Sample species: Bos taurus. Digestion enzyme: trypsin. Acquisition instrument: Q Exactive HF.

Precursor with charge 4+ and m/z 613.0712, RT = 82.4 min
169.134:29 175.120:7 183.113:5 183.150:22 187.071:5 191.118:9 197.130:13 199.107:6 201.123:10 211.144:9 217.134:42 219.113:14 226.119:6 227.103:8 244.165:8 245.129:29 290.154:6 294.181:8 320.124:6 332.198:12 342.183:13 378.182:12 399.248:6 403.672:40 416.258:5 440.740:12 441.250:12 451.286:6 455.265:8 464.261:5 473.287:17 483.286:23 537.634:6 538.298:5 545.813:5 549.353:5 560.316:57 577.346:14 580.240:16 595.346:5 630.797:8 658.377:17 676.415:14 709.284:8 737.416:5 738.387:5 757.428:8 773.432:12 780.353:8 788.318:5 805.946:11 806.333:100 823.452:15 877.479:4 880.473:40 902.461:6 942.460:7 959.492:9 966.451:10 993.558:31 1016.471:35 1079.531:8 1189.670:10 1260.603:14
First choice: AVVHGIVM[+15.9949]GIPVPFPIPESDGC[+71.0371]K (high, 99%)
Elemental formula: C111H177N27O31S2; Monoisotopic mass: 2448.2545 Da; Precursor mass error: +0.5 ppm; Explained intensity: 65%; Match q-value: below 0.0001; Organism: Bos taurus; Order taken from the database: A1-G5, P13-F14, P15-I16, S19-D20, G21-K23
Peak identities:
m/z 169.134: internal PV-CO
m/z 183.150: internal IP-CO
m/z 197.130: internal PV
m/z 199.107: internal PE-CO
m/z 211.144: internal IP
m/z 217.134: internal PF-CO
m/z 227.103: internal PE
m/z 245.129: internal PF
m/z 294.181: internal PVP
m/z 342.183: internal PFP
m/z 378.182: y3
m/z 403.672: y7++
m/z 440.740: b9++
m/z 441.250: internal PVPF
m/z 455.265: internal PFPI
m/z 464.261: b5
m/z 545.813: b11++
m/z 549.353: a6
m/z 577.346: b6
m/z 580.240: y5
m/z 595.346: b12++
m/z 630.797: y11++
m/z 676.415: b7
m/z 709.284: y6
m/z 788.318: y7-H2O
m/z 806.333: y7
m/z 823.452: b8
m/z 880.473: b9
m/z 993.558: b10
m/z 1016.471: y9
m/z 1189.670: b12
m/z 1260.603: y11